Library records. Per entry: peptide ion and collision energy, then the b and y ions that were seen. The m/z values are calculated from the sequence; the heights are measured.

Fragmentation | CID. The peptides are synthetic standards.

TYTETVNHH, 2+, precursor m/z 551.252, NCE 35
156.0768 2 y1
265.1183 27 b2
293.1357 10 y2
304.1510 1 y5^2
366.1660 13 b3
368.6723 4 y6^2
407.1786 15 y3
419.1961 52 y7^2
473.7169 5 b8^2
495.2086 8 b4
500.7278 21 y8^2
506.2470 16 y4
607.2947 42 y5
695.3246 2 b6
736.3373 34 y6
809.3676 1 b7
837.3849 100 y7
946.4265 8 b8

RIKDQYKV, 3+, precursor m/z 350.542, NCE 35
118.0863 7 y1
246.1812 2 y2
257.1608 23 b4^2
270.1924 8 b2
321.1901 2 b5^2
326.6687 2 y5^2
398.2874 10 b3
402.7218 6 b6^2
409.2445 8 y3
447.2582 1 y7^2
466.7693 100 b7^2
513.3143 10 b4
537.3031 2 y4
641.3729 2 b5
652.3301 2 y5
804.4363 2 b6

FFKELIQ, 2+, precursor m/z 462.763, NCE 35
147.0764 29 y1
260.1605 16 y2
295.1441 24 b2
373.2445 1 y3
389.2289 2 y6^2
389.7285 5 b6^2
423.2391 3 b3
502.2871 3 y4
552.2817 2 b4
630.3821 86 y5
665.3657 20 b5
777.4505 10 y6
778.4498 100 b6

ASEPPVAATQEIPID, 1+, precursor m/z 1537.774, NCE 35
652.3301 1 b7
723.3672 2 b8
824.4149 2 b9
952.4734 3 b10
1081.5160 11 b11
1194.6001 100 b12
1250.6627 20 y12
1379.7053 1 y13
1404.7369 13 b14

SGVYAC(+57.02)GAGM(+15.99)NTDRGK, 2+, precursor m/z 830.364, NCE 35
244.1292 1 b3
360.2354 48 y3
407.1925 5 b4
447.7085 1 y8^2
475.2623 16 y4
478.2296 22 b5
511.7378 1 y10^2
576.3100 10 y5
591.7532 10 y11^2
627.2717 34 y12^2
638.2603 11 b6
690.3529 21 y6
695.2817 6 b7
708.8033 100 y13^2
728.8008 5 b14^2
757.3116 8 b15^2
758.3376 10 y14^2
766.3188 45 b8
786.8483 23 y15^2
837.3883 3 y7
894.4098 55 y8
965.4469 14 y9
970.3757 8 b10
1022.4684 62 y10
1084.4187 2 b11
1182.4990 56 y11
1185.4663 5 b12
1253.5361 25 y12
1300.4933 24 b13
1416.5995 10 y13
1456.5944 6 b14
1513.6158 3 b15

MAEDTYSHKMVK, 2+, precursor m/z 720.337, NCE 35
246.1812 4 y2
332.1275 4 b3
377.2217 9 y3
447.1544 8 b4
497.2629 4 y8^2
505.3167 8 y4
532.2293 3 b9^2
548.2021 4 b5
554.7764 11 y9^2
597.7495 9 b10^2
619.2977 22 y10^2
642.3755 10 y5
647.2838 34 b11^2
654.8163 18 y11^2
711.2654 100 b6
729.4076 13 y6
798.2974 1 b7
892.4709 20 y7
935.3564 7 b8
993.5186 22 y8
1063.4513 14 b9
1108.5455 12 y9
1194.4918 7 b10
1237.5881 6 y10
1293.5602 20 b11
1308.6252 2 y11

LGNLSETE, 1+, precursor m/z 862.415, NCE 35
285.1557 11 b3
378.1507 2 y3
398.2398 21 b4
465.1827 19 y4
485.2718 20 b5
578.2668 21 y5
614.3144 98 b6
692.3098 20 y6
715.3621 100 b7
749.3312 6 y7

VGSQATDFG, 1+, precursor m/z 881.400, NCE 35
372.1878 3 b4
443.2249 9 b5
510.2195 3 y5
544.2725 7 b6
638.2780 5 y6
659.2995 52 b7
725.3101 7 y7
782.3315 4 y8
806.3679 100 b8

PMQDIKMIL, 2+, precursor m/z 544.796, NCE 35
229.1005 15 b2
245.1860 38 y2
357.1591 9 b3
366.7198 9 y6^2
376.2264 6 y3
422.7064 12 b7^2
430.7491 15 y7^2
472.1860 21 b4
479.2484 100 b8^2
496.2694 3 y8^2
504.3214 18 y4
585.2701 24 b5
617.4055 15 y5
713.3651 12 b6
732.4324 18 y6
844.4056 56 b7
860.4910 18 y7
957.4896 26 b8